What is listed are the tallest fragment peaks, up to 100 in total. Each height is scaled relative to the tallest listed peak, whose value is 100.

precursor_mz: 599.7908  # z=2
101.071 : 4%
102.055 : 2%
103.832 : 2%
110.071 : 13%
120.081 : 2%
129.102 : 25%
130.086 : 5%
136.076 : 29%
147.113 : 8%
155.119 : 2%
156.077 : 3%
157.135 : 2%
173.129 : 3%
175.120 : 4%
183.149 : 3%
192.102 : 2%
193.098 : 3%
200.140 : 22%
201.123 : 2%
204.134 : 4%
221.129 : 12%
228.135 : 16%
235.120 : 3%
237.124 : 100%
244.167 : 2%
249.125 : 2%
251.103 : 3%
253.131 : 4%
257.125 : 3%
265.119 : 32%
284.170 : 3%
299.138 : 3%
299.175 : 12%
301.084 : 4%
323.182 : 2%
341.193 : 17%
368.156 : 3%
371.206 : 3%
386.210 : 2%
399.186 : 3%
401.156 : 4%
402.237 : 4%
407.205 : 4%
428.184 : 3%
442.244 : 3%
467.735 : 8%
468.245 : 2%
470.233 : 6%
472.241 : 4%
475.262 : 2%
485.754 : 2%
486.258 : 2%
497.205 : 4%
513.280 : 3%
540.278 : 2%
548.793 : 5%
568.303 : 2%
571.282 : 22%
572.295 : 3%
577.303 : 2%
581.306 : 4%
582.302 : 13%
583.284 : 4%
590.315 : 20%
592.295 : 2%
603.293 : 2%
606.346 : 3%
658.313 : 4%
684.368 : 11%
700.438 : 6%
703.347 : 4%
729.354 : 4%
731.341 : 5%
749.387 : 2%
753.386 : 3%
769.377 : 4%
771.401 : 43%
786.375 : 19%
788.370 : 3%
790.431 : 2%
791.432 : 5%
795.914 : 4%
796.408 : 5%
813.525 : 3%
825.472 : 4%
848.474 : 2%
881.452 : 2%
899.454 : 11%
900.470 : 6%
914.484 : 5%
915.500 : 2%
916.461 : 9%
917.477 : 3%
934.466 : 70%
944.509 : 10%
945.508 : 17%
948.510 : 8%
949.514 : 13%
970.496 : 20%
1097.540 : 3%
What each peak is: 147.113 (y1); 204.134 (y2); 341.193 (y3); 470.233 (y4); 571.282 (y5); 684.368 (y6); 771.401 (y7); 386.210 (y7²⁺); 934.466 (y8); 467.735 (y8²⁺); 1097.540 (y9); 265.119 (b2); 428.184 (b3); 729.354 (b6); 129.102 (y1-H2O); 130.086 (y1-NH3); 323.182 (y3-H2O); 753.386 (y7-H2O); 916.461 (y8-H2O); 497.205 (b4-H2O); 237.124 (a2); 173.129 (int SI-CO); 201.123 (int SI); 251.103 (int YS); 368.156 (int TEH); 102.055 (immonium E); 110.071 (immonium H); 136.076 (immonium Y)
Possible peptides:
1. TYYSITEHGK: high
Mods: none | Intensity explained: 53% | Bonds covered: 9 of 9 | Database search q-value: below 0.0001 | Protein: Conserved hypothetical archaeal protein (MMP0465, Q6M008) | Protein positions: 67-76 | Species: Methanococcus maripaludis | Observed mass: 1197.567 Da | Residues the ladder does not order: none
Probable co-eluting peptide: NIALGASESAHK, 2+, precursor 599.32. Ions: 228.135 (b2); 284.170 (y2); 442.244 (y4); 658.313 (y6); 786.375 (y8); 899.454 (y9); 970.496 (y10)

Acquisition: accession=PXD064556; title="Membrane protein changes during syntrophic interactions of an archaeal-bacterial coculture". Species in the dataset: Nitratidesulfovibrio vulgaris str. Hildenborough and Methanococcus maripaludis S2. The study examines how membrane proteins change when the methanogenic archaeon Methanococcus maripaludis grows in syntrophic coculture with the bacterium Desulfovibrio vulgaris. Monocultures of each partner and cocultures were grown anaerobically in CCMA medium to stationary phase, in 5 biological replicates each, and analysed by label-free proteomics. Conditions of this sample: treatment: monoculture; material: whole cells; medium: CCMA medium, anaerobic, 37 °C; time: stationary phase. The digestion used trypsin. Acquisition details: instrument Orbitrap Exploris 480, fragmentation HCD.